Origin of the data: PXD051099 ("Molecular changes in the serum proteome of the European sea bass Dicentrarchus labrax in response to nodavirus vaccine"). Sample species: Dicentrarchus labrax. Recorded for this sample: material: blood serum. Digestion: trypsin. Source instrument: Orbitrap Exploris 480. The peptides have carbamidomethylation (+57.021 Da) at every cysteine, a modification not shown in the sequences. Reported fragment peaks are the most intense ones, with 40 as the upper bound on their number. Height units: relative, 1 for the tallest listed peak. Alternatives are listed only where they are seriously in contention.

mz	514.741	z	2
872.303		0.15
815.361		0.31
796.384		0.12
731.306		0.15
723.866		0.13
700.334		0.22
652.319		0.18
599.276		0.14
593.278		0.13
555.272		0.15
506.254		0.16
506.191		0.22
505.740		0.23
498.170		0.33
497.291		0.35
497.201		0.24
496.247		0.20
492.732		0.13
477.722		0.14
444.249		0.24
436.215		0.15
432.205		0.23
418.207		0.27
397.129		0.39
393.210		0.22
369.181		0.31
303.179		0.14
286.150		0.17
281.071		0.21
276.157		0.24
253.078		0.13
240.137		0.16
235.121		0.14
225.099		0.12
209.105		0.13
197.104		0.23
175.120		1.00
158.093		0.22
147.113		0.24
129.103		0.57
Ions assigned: 175.120 is y1 | 436.215 is y4 | 599.276 is y5 | 700.334 is y6 | 815.361 is y7 | 593.278 is b5 | 158.093 is y1-NH3 | 418.207 is y4-H2O | 477.722 is y8-NH3++ | 197.104 is b2-NH3 | 505.740 is precursor-H2O++
Sequence: GRDTYSSSR
P(correct): 99%
Molecular formula: C40H65N15O17
Share of listed intensity explained: 33%
Bond coverage: 5 of 8
Neutral mass: 1027.467 Da
Residues the ladder does not order: G1-R2